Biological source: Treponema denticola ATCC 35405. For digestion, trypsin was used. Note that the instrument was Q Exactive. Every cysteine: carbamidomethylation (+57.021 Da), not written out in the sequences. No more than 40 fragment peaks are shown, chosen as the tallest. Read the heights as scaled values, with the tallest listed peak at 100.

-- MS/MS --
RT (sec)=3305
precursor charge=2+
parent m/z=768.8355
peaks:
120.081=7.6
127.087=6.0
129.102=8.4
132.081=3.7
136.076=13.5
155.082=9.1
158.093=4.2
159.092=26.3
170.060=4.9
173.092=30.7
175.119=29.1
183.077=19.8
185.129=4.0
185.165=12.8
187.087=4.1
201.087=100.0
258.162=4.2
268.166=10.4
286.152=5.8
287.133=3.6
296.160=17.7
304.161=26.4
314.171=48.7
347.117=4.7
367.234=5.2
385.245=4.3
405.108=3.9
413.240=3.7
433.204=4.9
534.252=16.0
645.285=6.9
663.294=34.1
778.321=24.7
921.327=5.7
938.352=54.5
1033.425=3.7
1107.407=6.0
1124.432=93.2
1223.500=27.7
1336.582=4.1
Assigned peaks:
- 175.119: y1
- 304.161: y2
- 433.204: y3
- 534.252: y4
- 663.294: y5
- 778.321: y6
- 938.352: y7
- 1124.432: y8
- 1223.500: y9
- 1336.582: y10
- 201.087: b2
- 314.171: b3
- 413.240: b4
- 158.093: y1-NH3
- 286.152: y2-H2O
- 287.133: y2-NH3
- 645.285: y5-H2O
- 921.327: y7-NH3
- 1107.407: y8-NH3
- 183.077: b2-H2O
- 296.160: b3-H2O
- 173.092: a2
- 385.245: a4
- 185.129: internal-AL
- 347.117: internal-WC
- 405.108: internal-CDE
- 159.092: Imm-W
Candidate: EALVWCDETEER, probability 99%
Elemental formula: C64H97N17O25S | Monoisotopic mass: 1535.6562 Da | Matched intensity: 87% | Backbone bonds with an ion: 10 of 11 | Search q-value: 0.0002 | Protein: AMP-binding protein (TDE_0040, Q73RP5) | Protein positions: 48-59 | Residues the ladder does not order: E1-A2